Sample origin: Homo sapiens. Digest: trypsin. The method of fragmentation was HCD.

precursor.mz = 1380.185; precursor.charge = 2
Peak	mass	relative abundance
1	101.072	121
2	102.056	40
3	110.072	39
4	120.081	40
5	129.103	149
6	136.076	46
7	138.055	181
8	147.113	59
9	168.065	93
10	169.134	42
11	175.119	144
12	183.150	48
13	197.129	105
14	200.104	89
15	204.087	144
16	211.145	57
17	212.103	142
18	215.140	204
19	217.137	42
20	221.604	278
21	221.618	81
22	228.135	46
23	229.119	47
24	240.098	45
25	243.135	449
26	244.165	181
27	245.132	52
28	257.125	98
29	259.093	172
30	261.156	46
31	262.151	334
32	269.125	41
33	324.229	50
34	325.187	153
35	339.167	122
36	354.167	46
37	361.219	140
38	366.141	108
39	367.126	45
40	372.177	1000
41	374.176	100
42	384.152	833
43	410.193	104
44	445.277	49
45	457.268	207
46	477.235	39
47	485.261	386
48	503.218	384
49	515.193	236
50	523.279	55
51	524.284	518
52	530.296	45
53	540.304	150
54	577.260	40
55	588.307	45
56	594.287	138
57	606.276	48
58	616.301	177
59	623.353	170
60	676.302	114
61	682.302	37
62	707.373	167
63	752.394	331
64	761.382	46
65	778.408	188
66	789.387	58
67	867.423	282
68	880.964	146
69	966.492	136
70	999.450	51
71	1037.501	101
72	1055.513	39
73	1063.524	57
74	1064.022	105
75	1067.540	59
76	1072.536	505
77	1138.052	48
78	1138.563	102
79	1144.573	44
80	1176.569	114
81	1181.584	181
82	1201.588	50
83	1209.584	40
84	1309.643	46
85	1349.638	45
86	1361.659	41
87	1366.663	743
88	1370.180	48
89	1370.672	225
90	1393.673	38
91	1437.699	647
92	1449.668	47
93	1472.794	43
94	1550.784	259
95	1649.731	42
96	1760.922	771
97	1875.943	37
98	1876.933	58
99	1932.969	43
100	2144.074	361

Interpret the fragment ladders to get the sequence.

Since the precursor at m/z 1380.185 has charge 2+, its neutral mass is 2758.355 Da.

Here is the y series, read from the C-terminus and starting from water plus a proton (19.018):
y1 175.119: +156.101 = R
y2 262.151: +87.032 = S
y3 361.219: +99.068 = V
y4 524.284: +163.065 = Y
y5 623.353: +99.069 = V
y6 752.394: +129.041 = E
y7 867.423: +115.029 = D
y8 966.492: +99.069 = V
y9 1067.540: +101.048 = T
y10 1181.584: +114.044 = N
y11 1309.643: +128.059 = Q
y12 1366.663: +57.020 = G
y13 1437.699: +71.036 = A
y14 1550.784: +113.085 = L/I
y16 1760.922: +210.138 = a gap consistent with L/I + P
y17 1875.943: +115.021 = D
y18 1932.969: +57.026 = G
y20 2144.074: +211.105 = a gap consistent with N + P
From the end of the y ladder to the whole peptide (MH+): 615.29 = a gap, not read here

Reading the b ions from the N-terminus, with a proton (1.007) as the start:
b2 243.135: +242.128 = a gap consistent with E + L/I, or K + N
b3 372.177: +129.042 = E
b4 485.261: +113.084 = L/I
b5 616.301: +131.040 = M
b? 999.450: +383.149 = a gap, not read here
b? 1209.584: +210.134 = a gap consistent with L/I + P

Combined: (242.128 Da)ELM(211.105 Da)GD(210.134 Da)LAGQNTVDEVYVSR. These steps give only the mass of each gap. Any L could be I.

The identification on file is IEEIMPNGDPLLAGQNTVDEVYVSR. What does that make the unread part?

242.128 Da is IE, whose residues add up to 242.127.
211.105 Da is PN, whose residues add up to 211.096.
210.134 Da is PL, whose residues add up to 210.137.
Peptide mass: 2758.348 Da (calculated).

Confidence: secure, 99%
Annotation:
- imm. Q, 101.072
- imm. E, 102.056
- imm. Y, 136.076
- y1, 175.119
- int. PL-CO, 183.150
- int. PL, 211.145
- int. PN, 212.103
- a2, 215.140
- int. IM-CO, 217.137
- int. EV, 229.119
- b2, 243.135
- int. IM, 245.132
- int. AGQ, 257.125
- int. EE, 259.093
- y2, 262.151
- int. PNG, 269.125
- int. PLL, 324.229
- b3-H2O, 354.167
- y3, 361.219
- b3, 372.177
- int. EIM, 374.176
- int. PNGD, 384.152
- a4, 457.268
- b4, 485.261
- int. EEIM, 503.218
- y4, 524.284
- a5, 588.307
- int. PNGDPL, 594.287
- b5, 616.301
- y5, 623.353
- y6, 752.394
- y7, 867.423
- y16(2+), 880.964
- y8, 966.492
- b9, 999.450
- y20-H2O(2+), 1063.524
- y20-NH3(2+), 1064.022
- y9, 1067.540
- y20(2+), 1072.536
- y21(2+), 1138.052
- y21(2+) iso1, 1138.563
- y10, 1181.584
- b11, 1209.584
- y11, 1309.643
- y12-NH3, 1349.638
- y12, 1366.663
- y13, 1437.699
- y14, 1550.784
- y16, 1760.922
- y17, 1875.943
- y17 iso1, 1876.933
- y18, 1932.969
- y20, 2144.074